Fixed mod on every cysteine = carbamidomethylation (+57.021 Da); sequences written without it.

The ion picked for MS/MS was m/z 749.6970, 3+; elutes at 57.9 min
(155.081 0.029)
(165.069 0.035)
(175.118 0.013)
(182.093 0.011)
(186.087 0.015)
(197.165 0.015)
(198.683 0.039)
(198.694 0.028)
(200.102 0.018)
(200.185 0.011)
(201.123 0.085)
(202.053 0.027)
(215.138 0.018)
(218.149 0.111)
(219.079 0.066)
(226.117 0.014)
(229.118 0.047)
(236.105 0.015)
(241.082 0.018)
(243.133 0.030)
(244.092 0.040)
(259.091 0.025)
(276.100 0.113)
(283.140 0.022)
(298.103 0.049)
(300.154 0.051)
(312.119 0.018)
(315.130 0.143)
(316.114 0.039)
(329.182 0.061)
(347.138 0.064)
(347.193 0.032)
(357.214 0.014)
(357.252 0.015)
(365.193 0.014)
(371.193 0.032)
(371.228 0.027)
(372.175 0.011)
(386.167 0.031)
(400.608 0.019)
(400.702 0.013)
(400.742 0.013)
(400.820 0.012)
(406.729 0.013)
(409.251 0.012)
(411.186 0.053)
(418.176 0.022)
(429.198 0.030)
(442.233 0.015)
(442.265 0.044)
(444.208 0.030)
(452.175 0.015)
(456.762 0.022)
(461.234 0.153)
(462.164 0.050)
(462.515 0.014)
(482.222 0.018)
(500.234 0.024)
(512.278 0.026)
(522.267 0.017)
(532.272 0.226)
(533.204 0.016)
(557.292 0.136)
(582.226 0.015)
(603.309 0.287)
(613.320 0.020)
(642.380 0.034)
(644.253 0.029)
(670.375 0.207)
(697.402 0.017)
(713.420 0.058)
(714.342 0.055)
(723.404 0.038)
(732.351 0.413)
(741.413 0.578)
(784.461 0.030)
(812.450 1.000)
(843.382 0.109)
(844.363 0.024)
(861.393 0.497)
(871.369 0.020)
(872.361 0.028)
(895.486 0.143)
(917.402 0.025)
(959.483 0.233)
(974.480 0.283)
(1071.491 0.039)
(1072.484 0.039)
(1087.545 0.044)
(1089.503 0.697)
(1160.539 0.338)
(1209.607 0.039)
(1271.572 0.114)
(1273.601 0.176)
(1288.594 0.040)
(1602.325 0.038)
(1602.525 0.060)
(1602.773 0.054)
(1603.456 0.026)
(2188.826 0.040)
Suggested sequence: KLEADLAAM[Oxidation]QADLEEAANEAK, probability 0.99
Elemental formula: C93H155N25O37S | Calculated mass: 2246.0736 Da | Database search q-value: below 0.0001 | Order not shown by the fragments: K1-E3, A20-K21
Interpreted peaks:
186.087: internal AN
200.102: internal QA
201.123: y2-17
215.138: internal LE-28
218.149: y2
219.079: internal AM[Oxidation]
229.118: internal DL
241.082: internal EE-18
243.133: internal LE
244.092: internal NE
259.091: internal EE
276.100: internal M[Oxidation]Q
298.103: internal EAD-18
300.154: internal ADL
315.130: internal QAD
316.114: internal EAD
329.182: y3-18
347.138: internal AM[Oxidation]Q
347.193: y3
371.193: internal ADLA
371.228: b3
372.175: internal LEE
386.167: internal EAAN
406.729: b8^2
418.176: internal AAM[Oxidation]Q
429.198: internal LEAD
442.265: b4
444.208: y4-17
461.234: y4
462.164: internal M[Oxidation]QAD
532.272: y5
557.292: b5
603.309: y6
642.380: a6
670.375: b6
713.420: a7
714.342: y7-18
723.404: b7-18
732.351: y7
741.413: b7
812.450: b8
843.382: y8-18
844.363: y8-17
861.393: y8
895.486: b9-64
959.483: b9
974.480: y9
1071.491: y10-18
1072.484: y10-17
1087.545: b10
1089.503: y10
1160.539: y11
1209.607: b12-64
1271.572: y12-17
1273.601: b12
1288.594: y12

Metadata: Derived from Schistosoma mansoni. Sample conditions: material: esophageal fragment of adult worm; time: adult, 45 days after mouse infection. Digested with trypsin. The experiment used Q Exactive HF as its mass spectrometer.